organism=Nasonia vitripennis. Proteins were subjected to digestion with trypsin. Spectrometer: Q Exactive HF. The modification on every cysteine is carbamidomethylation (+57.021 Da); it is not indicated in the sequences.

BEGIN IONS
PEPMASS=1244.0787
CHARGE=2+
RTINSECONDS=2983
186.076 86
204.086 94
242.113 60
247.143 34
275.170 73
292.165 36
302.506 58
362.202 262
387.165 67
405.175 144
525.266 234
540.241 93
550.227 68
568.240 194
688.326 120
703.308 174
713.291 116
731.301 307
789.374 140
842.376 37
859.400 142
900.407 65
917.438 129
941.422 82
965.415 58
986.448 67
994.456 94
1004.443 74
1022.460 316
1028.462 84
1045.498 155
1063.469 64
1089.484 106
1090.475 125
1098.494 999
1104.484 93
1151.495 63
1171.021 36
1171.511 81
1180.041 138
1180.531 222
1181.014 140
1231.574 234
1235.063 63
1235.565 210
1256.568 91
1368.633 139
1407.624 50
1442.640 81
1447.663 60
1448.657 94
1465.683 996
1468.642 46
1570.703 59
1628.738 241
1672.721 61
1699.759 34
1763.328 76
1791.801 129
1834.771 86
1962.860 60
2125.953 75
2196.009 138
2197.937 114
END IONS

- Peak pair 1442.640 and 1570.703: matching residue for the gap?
  The gap amounts to 128.063; the matching residue is glutamine (Q) at residue mass 128.059.

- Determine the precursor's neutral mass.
  It comes to 2486.143 Da, via (m/z − 1.00728) × 2.

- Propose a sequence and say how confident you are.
  KYPGSYYYPHWQQTYYSQK
Reliability: firm

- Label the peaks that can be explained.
  internal PGS 242.11
y2 275.17
b2 292.17
y3 362.20
internal YPGS 405.18
y4 525.27
internal PGSYY 568.24
y5 688.33
internal PGSYYY 731.30
y6 789.37
b7-17 842.38
b7 859.40
b14^2+ 900.41
y7 917.44
b8-18 1004.44
b8 1022.46
y8-17 1028.46
y8 1045.50
b16^2+ 1063.47
y17-18^2+ 1089.48
y17^2+ 1098.49
b18^2+ 1171.02
y18-17^2+ 1171.51
y18^2+ 1180.04
y9 1231.57
parent-18^2+ 1235.06
parent-17^2+ 1235.57
b10 1256.57
y10 1368.63
b11 1442.64
y11-18 1447.66
y11-17 1448.66
y11 1465.68
b12 1570.70
y12 1628.74
y13 1791.80
b15 1962.86
b16 2125.95
y17 2196.01

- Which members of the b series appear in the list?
  b2, b7, b8, b10, b11, b12, b14, b15, b16 and b18.

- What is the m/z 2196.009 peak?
  m/z 2196.009: y17, the last 17 residues (PGSYYYPHWQQTYYSQK), charge 1+.

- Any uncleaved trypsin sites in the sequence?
  The missed-cleavage count is 1, with no cut after K1.

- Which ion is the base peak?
  Ion: y17^2+. m/z: 1098.494. Corresponds to the last 17 residues (PGSYYYPHWQQTYYSQK), charge 2+.